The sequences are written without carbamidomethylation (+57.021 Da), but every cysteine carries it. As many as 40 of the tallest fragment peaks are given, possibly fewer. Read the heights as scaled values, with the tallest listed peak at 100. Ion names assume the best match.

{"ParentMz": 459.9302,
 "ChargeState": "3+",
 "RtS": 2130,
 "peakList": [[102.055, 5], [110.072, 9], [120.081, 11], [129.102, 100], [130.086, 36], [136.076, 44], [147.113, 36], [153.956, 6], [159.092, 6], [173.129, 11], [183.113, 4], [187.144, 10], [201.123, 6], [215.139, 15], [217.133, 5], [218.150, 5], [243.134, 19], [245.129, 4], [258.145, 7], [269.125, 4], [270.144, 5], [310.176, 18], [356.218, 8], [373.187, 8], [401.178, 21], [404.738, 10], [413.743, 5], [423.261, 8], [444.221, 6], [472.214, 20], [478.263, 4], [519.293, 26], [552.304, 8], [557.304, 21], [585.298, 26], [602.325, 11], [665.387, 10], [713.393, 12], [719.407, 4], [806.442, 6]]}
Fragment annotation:
| m/z | ion |
|---|---|
| 147.113 | y1 +K |
| 310.176 | y2 +Y |
| 423.261 | y3 +L |
| 552.304 | y4 +E |
| 665.387 | y5 +L |
| 401.178 | b3 +ERD |
| 472.214 | b4 +A |
| 585.298 | b5 +L |
| 713.393 | b6 +K |
| 413.743 | b7^2 +L |
| 478.263 | b8^2 +E |
| 129.102 | y1-H2O |
| 130.086 | y1-NH3 |
| 269.125 | b2-NH3 |
| 404.738 | b7-H2O^2 |
| 102.055 | a1 |
| 373.187 | a3 |
| 444.221 | a4 |
| 557.304 | a5 |
| 215.139 | LE-CO internal |
| 243.134 | LE internal |
| 356.218 | LEL internal |
| 136.076 | immonium Y |
Leading candidate: ERDALKLELYK
Confidence: 99%
Error: +1.7 ppm
Share of listed intensity explained: 77%
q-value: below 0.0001
Source protein: Golgin subfamily A member 2 (Golga2, Q921M4)
Residues: 292-302
Protein's organism: Mus musculus
Neutral mass: 1376.769 Da
Residues the ladder does not order: E1-D3

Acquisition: Species sampled: Mus musculus. Experimental condition: fraction: SAX fraction pH 3. Proteins were cut into peptides with trypsin. Fragmentation type: HCD.